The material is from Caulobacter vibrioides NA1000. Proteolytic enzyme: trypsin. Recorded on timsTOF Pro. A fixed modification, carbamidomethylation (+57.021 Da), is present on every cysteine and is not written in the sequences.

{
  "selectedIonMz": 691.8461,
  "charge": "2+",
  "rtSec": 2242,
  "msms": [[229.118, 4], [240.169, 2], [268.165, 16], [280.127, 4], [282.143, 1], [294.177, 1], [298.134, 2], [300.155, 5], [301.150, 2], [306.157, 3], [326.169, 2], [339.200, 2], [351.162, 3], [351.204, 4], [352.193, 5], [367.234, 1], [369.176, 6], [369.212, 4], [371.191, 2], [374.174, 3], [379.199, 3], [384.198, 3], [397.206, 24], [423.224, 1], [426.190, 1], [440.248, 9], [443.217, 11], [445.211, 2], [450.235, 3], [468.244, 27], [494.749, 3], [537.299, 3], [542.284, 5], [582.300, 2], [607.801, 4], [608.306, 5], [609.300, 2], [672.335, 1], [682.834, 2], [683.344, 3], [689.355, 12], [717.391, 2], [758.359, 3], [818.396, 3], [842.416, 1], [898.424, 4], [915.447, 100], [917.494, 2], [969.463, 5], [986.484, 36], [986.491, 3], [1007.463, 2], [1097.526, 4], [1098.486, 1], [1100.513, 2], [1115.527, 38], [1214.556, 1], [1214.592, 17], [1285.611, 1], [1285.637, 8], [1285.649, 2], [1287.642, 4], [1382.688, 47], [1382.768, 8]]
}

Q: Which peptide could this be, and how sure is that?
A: {"PAVEAPEFVHMR": 0.99}

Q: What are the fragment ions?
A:
mz,ion
229.118,int. VE
240.169,a3
268.165,b3
282.143,int. AVE-H2O
300.155,int. AVE
306.157,y2
369.212,a4
371.191,int. AVEA
379.199,b4-H2O
384.198,int. FVH
397.206,b4
426.190,y3-NH3
440.248,a5
443.217,y3
450.235,b5-H2O
468.244,b5
542.284,y4
607.801,y10^2
608.306,y10^2 13C
682.834,parent-H2O^2
689.355,y5
818.396,y6
898.424,y7-NH3
915.447,y7
969.463,y8-NH3
986.491,y8
1097.526,y9-H2O
1115.527,y9
1214.592,y10
1285.637,y11
1382.688,parent

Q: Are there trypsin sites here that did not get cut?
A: No site was missed.

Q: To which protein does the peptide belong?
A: Argininosuccinate synthase (argG, B8GXL9), residues 201 to 212.

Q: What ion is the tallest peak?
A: The annotation at m/z 915.447 is y7, which stands for the last 7 residues (PEFVHMR), charge 1+.